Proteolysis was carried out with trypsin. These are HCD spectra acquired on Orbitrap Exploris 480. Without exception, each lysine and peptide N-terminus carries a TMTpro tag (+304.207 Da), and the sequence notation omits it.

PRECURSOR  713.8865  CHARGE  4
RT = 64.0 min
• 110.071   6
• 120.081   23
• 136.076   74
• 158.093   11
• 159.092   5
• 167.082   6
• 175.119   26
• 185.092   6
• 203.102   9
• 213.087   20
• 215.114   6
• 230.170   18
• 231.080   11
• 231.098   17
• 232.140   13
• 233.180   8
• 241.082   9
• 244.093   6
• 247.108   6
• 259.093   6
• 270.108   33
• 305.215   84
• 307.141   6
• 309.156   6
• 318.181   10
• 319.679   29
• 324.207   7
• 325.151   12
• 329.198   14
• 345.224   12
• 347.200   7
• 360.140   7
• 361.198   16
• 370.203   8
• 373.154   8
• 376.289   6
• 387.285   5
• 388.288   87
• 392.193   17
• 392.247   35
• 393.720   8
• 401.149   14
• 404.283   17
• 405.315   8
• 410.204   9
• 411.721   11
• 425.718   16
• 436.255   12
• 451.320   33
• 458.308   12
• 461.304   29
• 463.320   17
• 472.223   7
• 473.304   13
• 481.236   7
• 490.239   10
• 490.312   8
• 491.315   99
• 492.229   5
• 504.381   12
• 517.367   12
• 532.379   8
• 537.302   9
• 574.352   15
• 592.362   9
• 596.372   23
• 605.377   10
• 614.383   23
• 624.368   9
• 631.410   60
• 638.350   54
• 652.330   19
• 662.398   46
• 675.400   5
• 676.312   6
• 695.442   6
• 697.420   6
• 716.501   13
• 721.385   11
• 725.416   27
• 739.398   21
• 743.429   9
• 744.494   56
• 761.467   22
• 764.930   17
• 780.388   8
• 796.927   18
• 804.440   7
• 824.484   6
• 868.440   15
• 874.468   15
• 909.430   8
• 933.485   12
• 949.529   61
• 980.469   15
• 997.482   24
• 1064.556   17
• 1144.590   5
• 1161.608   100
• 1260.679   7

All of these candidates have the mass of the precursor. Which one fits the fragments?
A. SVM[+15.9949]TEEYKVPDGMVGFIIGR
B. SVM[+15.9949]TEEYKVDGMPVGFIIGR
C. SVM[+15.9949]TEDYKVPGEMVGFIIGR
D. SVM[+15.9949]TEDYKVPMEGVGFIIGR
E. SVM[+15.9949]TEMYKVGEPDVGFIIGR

Candidate A. Number of matched b and y ions: 18 for A, 16 for B, 12 for C, 12 for D and 12 for E.

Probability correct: 99%
Marked peaks: 120.081: immonium F | 136.076: immonium Y | 158.093: y1-NH3 | 175.119: y1 | 185.092: internal PD-CO | 203.102: internal TE-CO | 213.087: internal PD | 215.114: y2-NH3 | 231.098: internal TE | 232.140: y2 | 241.082: internal EE-H2O | 259.093: internal EE | 270.108: internal PDG | 305.215: tag ion | 318.181: internal GFI | 345.224: y3 | 360.140: internal TEE | 392.247: b1 | 401.149: internal PDGM | 458.308: y4 | 463.320: a2 | 473.304: b2-H2O | 491.315: b2 | 504.381: internal KV-CO | 532.379: internal KV | 574.352: b3-CH4SO | 596.372: internal YK | 605.377: y5 | 638.350: b3 | 662.398: y6 | 675.400: b4-CH4SO | 695.442: internal YKV | 721.385: b4-H2O | 725.416: internal EYK | 739.398: b4 | 761.467: y7 | 796.927: b8(2+) | 804.440: b5-CH4SO | 824.484: internal EYKV | 868.440: b5 | 933.485: b6-CH4SO | 949.529: y9 | 997.482: b6 | 1064.556: y10 | 1144.590: y11-NH3 | 1161.608: y11 | 1260.679: y12